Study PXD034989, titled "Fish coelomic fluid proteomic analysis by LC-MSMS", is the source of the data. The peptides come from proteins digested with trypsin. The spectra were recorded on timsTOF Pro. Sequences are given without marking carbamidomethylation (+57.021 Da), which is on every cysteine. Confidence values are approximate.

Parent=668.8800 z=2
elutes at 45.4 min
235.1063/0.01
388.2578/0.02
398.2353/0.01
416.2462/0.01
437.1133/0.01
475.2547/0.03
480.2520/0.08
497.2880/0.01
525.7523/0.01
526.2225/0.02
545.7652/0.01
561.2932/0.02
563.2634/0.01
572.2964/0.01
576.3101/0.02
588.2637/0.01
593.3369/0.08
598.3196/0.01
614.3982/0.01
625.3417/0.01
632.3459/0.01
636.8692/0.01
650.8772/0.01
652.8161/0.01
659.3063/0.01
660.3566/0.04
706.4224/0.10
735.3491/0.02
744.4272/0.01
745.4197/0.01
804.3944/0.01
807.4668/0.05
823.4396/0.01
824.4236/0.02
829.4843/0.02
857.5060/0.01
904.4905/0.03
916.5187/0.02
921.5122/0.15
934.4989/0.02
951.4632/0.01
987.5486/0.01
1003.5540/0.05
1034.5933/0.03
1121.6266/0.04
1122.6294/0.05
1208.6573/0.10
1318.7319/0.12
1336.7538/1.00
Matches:
  KSSINTLIFTGR - 99%
Error: -4.2 ppm
Backbone bonds with an ion: 8 of 11
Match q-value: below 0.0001
From protein: Antithrombin-III (LOC113064844, A0A6P6M6Q7)
Protein positions: 431-442
Observed mass: 1335.745 Da
Residues the ladder does not order: F9-R12
Interpreted peaks:
precursor: 1336.7538
y8: 921.5122
y6: 706.4224
y11: 1208.6573
y5: 593.3369
y4: 480.2520
y7: 807.4668
y10 13C: 1122.6294
y10: 1121.6266
y8-NH3: 904.4905
y9: 1034.5933
y5-NH3: 576.3101
b4: 416.2462
b7: 744.4272
b8: 857.5060
b4-H2O: 398.2353
b9-NH3: 987.5486